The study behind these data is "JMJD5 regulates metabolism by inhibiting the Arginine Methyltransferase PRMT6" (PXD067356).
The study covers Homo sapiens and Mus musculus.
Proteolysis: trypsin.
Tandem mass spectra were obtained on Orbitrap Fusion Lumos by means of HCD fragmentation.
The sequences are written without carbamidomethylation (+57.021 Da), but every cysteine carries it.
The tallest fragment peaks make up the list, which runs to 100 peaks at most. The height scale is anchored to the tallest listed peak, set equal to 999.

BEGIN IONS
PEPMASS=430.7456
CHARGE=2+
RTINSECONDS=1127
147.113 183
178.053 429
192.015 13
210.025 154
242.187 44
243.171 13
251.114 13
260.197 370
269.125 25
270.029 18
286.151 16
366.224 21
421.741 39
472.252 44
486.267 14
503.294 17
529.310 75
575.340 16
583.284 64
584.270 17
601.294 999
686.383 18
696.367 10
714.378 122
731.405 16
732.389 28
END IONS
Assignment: ERLSDLK (prob. 99%)
Theoretical neutral mass: 859.4763 Da; Precursor mass error: +0.4 ppm; Matched intensity: 73%; Bonds covered: 5 of 6; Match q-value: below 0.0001; Taxon: Homo sapiens; Neutral mass: 859.477 Da
Peak identities:
601.294 b5
260.197 y2
147.113 y1
714.378 b6
583.284 b5-H2O
242.187 y2-H2O
472.252 internal RLSD
421.741 prec-H2O 2+
269.125 b2-NH3
366.224 y6 2+
686.383 a6
584.270 b5-NH3
575.340 y5
286.151 b2
486.267 b4
243.171 y2-NH3
696.367 b6-H2O